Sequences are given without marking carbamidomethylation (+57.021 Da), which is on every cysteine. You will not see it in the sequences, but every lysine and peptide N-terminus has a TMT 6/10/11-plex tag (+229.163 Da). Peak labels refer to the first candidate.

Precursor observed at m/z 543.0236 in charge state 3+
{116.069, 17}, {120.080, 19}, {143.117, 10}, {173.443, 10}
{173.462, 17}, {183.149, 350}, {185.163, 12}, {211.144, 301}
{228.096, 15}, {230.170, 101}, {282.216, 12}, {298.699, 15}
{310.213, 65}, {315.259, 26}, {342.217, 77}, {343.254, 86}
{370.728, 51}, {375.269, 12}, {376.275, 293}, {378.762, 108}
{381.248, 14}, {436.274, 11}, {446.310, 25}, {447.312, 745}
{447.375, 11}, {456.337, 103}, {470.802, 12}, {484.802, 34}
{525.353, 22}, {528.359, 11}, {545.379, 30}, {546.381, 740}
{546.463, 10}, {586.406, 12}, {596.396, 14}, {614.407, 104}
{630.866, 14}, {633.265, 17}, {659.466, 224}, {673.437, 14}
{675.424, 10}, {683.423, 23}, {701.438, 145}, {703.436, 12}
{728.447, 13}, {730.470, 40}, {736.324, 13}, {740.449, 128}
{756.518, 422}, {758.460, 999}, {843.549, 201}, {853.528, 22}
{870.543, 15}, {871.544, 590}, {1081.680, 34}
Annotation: 183.15 int(LP-CO), 211.14 int(LP), 230.17 intact tag, 310.21 int(PLV), 315.26 a1+, 343.25 b1+, 376.28 y1+, 378.76 y5++, 381.25 int(GLPL), 447.31 y2+, 456.34 b2+, 546.38 y3+, 596.40 b4-H2O+, 614.41 b4+, 659.47 y4+, 683.42 b5-H2O+, 701.44 b5+, 730.47 a6+, 740.45 b6-H2O+, 756.52 y5+, 758.46 b6+, 843.55 a7+, 853.53 b7-H2O+, 871.54 b7+, 1081.68 b9+
Plausible peptides:
* LLSASGLPLVAK: almost certain, 99%
Modifications: only the fixed ones
Chemical formula: C70[13C]8H137N15[15N]2O19
Monoisotopic mass: 1626.0486 Da
Explained intensity: 91%
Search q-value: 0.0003
Precursor neutral mass: 1626.049 Da
Order not fixed by the main ion series: S3-A4

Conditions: The sample comes from Arabidopsis thaliana. Quantitative proteomics of Arabidopsis thaliana seedlings comparing the gr1 mutant with wild type. Samples were TMT 6-plex labelled, pooled and fractionated by high pH reverse-phase HPLC, so each run is one fraction of the mixed sample. Sample details: material: seedling. Proteins were digested with trypsin. The spectra come from Q Exactive, and fragmentation was by HCD.